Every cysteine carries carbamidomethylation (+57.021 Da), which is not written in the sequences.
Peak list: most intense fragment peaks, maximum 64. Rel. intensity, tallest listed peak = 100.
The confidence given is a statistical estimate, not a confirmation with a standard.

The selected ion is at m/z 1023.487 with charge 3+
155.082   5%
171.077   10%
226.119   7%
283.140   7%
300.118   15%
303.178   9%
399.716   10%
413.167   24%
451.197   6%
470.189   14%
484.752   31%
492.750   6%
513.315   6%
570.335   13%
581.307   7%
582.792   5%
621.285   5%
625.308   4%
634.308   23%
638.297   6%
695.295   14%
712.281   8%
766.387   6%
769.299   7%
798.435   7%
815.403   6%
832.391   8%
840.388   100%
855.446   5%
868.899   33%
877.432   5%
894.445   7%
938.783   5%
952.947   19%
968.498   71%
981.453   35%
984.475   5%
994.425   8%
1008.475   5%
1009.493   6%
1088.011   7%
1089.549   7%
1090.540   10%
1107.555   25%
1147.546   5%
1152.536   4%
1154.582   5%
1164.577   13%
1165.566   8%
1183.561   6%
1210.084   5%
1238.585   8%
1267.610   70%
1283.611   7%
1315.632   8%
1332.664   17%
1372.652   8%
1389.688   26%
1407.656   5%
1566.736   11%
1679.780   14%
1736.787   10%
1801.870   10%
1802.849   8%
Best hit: GPQGLQGQQGGVGPAGP[Oxidation]P[Oxidation]GEP[Oxidation]GEP[Oxidation]GPMGPIGAR (fair)
Precursor neutral mass: 3067.439 Da
Ions assigned: 155.082 is b2; 171.077 is internal GP[Oxidation]; 226.119 is internal PQ; 283.140 is b3; 300.118 is internal P[Oxidation]GE; 303.178 is y3; 399.716 is y8++; 413.167 is internal P[Oxidation]P[Oxidation]GE; 470.189 is internal P[Oxidation]GEP[Oxidation]G; 484.752 is y10++; 513.315 is y5; 570.335 is y6; 581.307 is b6; 625.308 is y13-H2O++; 634.308 is y13++; 766.387 is b8; 798.435 is y8; 840.388 is y17++; 855.446 is y9; 868.899 is y18++; 894.445 is b9; 952.947 is y20++; 968.498 is y10; 981.453 is y21++; 1008.475 is b11; 1088.011 is y24++; 1089.549 is b12-H2O; 1090.540 is b12-NH3; 1107.555 is b12; 1147.546 is b13-NH3; 1164.577 is b13; 1267.610 is y13; 1315.632 is b15-NH3; 1332.664 is b15; 1372.652 is b16-NH3; 1389.688 is b16; 1566.736 is y16; 1679.780 is y17; 1736.787 is y18

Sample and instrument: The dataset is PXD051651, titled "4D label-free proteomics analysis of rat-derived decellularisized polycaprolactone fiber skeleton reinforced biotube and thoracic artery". The analysed material came from Rattus norvegicus. Sample conditions: material: decellularized polycaprolactone fiber reinforced biotube. enzyme=trypsin. Fragment spectra were generated by HCD and measured on Orbitrap Fusion.